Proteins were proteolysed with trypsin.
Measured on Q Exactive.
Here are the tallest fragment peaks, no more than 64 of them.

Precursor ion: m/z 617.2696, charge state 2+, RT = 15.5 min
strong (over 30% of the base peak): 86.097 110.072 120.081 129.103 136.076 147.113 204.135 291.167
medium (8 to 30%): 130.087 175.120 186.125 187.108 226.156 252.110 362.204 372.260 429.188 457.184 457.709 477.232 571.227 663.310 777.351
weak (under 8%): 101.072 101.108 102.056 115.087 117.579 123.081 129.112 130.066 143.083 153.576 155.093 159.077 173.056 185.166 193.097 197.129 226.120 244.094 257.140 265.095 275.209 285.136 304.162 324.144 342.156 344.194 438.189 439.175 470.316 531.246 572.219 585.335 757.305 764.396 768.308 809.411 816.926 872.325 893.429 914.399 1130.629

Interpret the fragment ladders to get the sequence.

Precursor m/z = 617.2696, charge = 2+, neutral mass = 1232.525 Da.

Starting from water plus a proton (19.018), the y series reads from the C-terminus:
y1 147.113: +128.095 = K
y2 204.135: +57.022 = G
y3 291.167: +87.032 = S
y4 362.204: +71.037 = A
y5 477.232: +115.028 = perhaps D
y6 663.310: +186.078 = W
y7 777.351: +114.041 = N
MH+ exceeds the last y ion by 456.18, corresponding to a gap that this step does not resolve

b fragments, read from the N-terminus, starting with one proton (1.007):
b2 173.056: +172.049 = a gap that may be D + G (this step gives no order)
b4 457.184: +284.128 = a gap that may be F + H (this step gives no order)
b5 571.227: +114.043 = N
b6 757.305: +186.078 = W
b7 872.325: +115.020 = perhaps D

Putting the steps together: <gap 172.049><gap 284.128>NW<gap 115.020>ASGK. This is not a full sequence.

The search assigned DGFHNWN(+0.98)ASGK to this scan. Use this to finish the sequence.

172.049 = DG (calculated 172.048)
284.128 = FH (calculated 284.127)
115.020 = N(+0.98) (calculated 115.027)
Calculated mass 1232.521 Da; observed 1232.525 Da.

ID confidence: firm, 99%
Interpreted peaks: imm. K = 101.108, imm. H = 110.072, imm. F = 120.081, y1-H2O = 129.103, y1-NH3 = 130.087, y1 = 147.113, internal AS = 159.077, b2 = 173.056, y2-H2O = 186.125, y2-NH3 = 187.108, y2 = 204.135, internal HN = 252.110, internal FH-CO = 257.140, internal FH = 285.136, y3 = 291.167, internal GFH = 342.156, y4-H2O = 344.194, y4 = 362.204, a4 = 429.188, internal HNW = 438.189, b4-H2O = 439.175, b4 = 457.184, y8 2+ = 457.709, y5 = 477.232, y9 2+ = 531.246, b5 = 571.227, y6 = 663.310, b6 = 757.305, y7 = 777.351, b7 = 872.325